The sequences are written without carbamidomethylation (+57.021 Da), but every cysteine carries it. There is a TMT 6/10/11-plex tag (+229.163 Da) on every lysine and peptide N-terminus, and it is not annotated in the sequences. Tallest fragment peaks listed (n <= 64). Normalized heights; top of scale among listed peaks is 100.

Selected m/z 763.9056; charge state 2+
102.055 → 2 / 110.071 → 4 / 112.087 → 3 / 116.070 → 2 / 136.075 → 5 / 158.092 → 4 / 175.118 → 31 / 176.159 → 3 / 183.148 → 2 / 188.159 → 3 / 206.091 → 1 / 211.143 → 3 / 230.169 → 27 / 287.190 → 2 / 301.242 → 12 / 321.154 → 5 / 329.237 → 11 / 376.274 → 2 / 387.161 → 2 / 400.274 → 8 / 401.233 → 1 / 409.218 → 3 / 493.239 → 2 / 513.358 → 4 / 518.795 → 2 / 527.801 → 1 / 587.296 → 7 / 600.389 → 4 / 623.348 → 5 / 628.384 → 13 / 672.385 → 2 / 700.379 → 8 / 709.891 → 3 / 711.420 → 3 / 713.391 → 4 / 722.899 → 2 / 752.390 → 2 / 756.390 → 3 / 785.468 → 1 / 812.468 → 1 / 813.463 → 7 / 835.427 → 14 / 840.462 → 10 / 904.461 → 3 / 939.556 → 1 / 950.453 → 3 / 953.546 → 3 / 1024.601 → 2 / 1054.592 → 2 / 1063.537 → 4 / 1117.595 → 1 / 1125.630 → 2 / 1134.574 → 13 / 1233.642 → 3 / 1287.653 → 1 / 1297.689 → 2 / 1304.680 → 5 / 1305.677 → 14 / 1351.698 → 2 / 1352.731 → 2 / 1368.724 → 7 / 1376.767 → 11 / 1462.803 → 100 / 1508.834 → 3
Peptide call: VALDM[Oxidation]EITAYR
Confidence in the match: firm
Modified residues: oxidation on M5
Matched intensity: 47%
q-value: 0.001
From protein: Lamin (NEMVEDRAFT_v1g170348, A7SGD1)
Position in protein: 379-389
Organism: Nematostella vectensis
Observed mass: 1525.797 Da
Peaks accounted for: 175.118 y1, 230.169 whole tag, 835.427 y7-CH4SO, 1134.574 y10-CH4SO, 628.384 b4, 301.242 a1, 329.237 b1, 840.462 b6-CH4SO, 400.274 b2, 623.348 y5, 321.154 y2-NH3, 136.075 Y immonium, 600.389 a4, 158.092 y1-NH3, 1063.537 y9-CH4SO, 513.358 b3, 950.453 y8-CH4SO, 409.218 y3, 112.087 R-NH3 immonium, 953.546 b7-CH4SO, 904.461 b6, 711.420 b5-CH4SO, 752.390 y6, 493.239 y4-NH3, 1054.592 b8-CH4SO, 1125.630 b9-CH4SO, 102.055 E immonium

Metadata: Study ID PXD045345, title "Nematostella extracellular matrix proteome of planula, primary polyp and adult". This one is from Nematostella vectensis. Sample conditions: material: decellularized mesoglea (extracellular matrix). The peptides result from digestion with trypsin. Spectrometer: Q Exactive.